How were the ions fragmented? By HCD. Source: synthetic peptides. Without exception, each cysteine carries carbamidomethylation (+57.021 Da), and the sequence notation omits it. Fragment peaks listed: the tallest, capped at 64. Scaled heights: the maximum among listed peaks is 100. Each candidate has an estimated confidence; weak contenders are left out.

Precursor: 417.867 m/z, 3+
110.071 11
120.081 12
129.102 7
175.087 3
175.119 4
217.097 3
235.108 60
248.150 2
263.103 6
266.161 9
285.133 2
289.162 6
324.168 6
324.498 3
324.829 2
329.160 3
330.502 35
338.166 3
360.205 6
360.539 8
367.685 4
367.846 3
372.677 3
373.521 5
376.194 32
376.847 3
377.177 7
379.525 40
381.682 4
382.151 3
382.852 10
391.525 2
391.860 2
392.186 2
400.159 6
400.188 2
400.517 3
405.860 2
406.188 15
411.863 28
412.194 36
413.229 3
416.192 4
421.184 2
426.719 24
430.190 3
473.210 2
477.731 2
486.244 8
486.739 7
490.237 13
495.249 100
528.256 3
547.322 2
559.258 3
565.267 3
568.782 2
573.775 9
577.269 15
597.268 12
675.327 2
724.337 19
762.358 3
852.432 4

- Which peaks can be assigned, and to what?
  175.119 = y1+ +R, 289.162 = y2+ +N, 376.194 = y3+ +S, 490.237 = y4+ +N, 577.269 = y5+ +S, 724.337 = y6+ +F, 852.432 = y7+ +K, 426.719 = y7++, 495.249 = y8++ +H, 330.502 = y8+++, 568.782 = y9++ +F, 379.525 = y9+++, 263.103 = b2+ +DF, 400.159 = b3+ +H, 528.256 = b4+ +K, 675.327 = b5+ +F, 338.166 = b5++, 762.358 = b6+ +S, 381.682 = b6++, 473.210 = y4-NH3+, 559.258 = y5-H2O+, 486.244 = y8-H2O++, 486.739 = y8-NH3++, 382.151 = b3-H2O+, 329.160 = b5-H2O++, 372.677 = b6-H2O++, 430.190 = b7-NH3++, 235.108 = a2+, 411.863 = precursor-H2O+++, 412.194 = precursor-NH3+++, 266.161 = internal HK, 285.133 = internal FH, 413.229 = internal FHK, 110.071 = imm. H, 120.081 = imm. F

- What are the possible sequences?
  DFHKFSNSNR
Probability: 99%